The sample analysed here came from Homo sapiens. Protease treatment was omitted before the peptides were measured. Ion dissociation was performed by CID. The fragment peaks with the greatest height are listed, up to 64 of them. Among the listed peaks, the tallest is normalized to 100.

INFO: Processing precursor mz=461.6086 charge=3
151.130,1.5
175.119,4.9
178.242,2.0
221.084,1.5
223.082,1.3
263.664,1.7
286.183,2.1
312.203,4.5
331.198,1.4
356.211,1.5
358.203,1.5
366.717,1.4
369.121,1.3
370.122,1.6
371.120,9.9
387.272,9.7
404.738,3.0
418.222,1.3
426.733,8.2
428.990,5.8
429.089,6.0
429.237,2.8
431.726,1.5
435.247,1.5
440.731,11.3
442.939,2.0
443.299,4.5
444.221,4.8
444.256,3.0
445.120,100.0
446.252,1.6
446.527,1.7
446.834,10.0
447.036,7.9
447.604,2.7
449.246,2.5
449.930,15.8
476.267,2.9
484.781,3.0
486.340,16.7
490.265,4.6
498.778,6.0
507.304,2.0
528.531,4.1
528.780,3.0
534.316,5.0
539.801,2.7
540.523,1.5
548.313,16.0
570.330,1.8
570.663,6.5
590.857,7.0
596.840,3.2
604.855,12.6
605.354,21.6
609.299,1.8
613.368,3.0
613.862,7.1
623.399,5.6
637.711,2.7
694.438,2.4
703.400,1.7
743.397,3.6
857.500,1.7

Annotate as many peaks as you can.
175.119,y1+ +R
387.272,y3+ +VL
486.340,y4+ +V
623.399,y5+ +H
312.203,y5++
694.438,y6+ +A
857.500,y7+ +Y
507.304,y8++ +R
613.862,y10++ +GR
263.664,b5++
449.246,b8++ +YAH
498.778,b9++ +V
548.313,b10++ +V
604.855,b11++ +L
605.354,y10-NH3++
743.397,b7-NH3+
440.731,b8-NH3++
490.265,b9-NH3++
539.801,b10-NH3++

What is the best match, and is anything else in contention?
{"GVGRRYAHVVLR": 0.99}

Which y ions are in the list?
y1, y3, y4, y5, y6, y7, y8 and y10.

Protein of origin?
Small ribosomal subunit protein uS13 (RPS18, P62269), residues 35 to 46.